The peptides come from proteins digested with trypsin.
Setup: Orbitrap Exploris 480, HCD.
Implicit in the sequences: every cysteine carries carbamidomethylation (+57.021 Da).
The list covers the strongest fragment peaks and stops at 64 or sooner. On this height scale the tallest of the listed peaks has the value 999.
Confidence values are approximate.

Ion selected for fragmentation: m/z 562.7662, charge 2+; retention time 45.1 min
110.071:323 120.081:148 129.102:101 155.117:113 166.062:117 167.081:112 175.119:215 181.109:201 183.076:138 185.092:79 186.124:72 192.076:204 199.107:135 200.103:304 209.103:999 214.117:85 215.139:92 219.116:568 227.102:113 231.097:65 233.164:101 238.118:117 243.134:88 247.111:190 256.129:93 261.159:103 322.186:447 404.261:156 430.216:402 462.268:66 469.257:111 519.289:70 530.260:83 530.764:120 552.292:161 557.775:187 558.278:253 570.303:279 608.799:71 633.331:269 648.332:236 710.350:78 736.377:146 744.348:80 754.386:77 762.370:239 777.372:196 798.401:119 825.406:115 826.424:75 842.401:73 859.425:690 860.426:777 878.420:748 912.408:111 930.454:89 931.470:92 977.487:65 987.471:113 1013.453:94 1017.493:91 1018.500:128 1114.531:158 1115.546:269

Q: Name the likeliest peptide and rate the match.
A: M[Oxidation]VTEGESSLR - confident

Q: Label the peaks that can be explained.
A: 175.119 = y1, 219.116 = a2, 247.111 = b2, 462.268 = y4, 530.764 = parent-CH4SO(2+), 648.332 = y6, 777.372 = y7, 878.420 = y8, 977.487 = y9
Apparently also in the isolation window: AHLFTPSAPENDKTR, 3+, precursor 561.95. Ions: 209.103 = b2, 322.186 = b3, 404.261 = y3, 469.257 = b4, 519.289 = y4, 570.303 = b5, 633.331 = y5, 754.386 = b7, 762.370 = y6, 859.425 = y7, 1017.493 = y9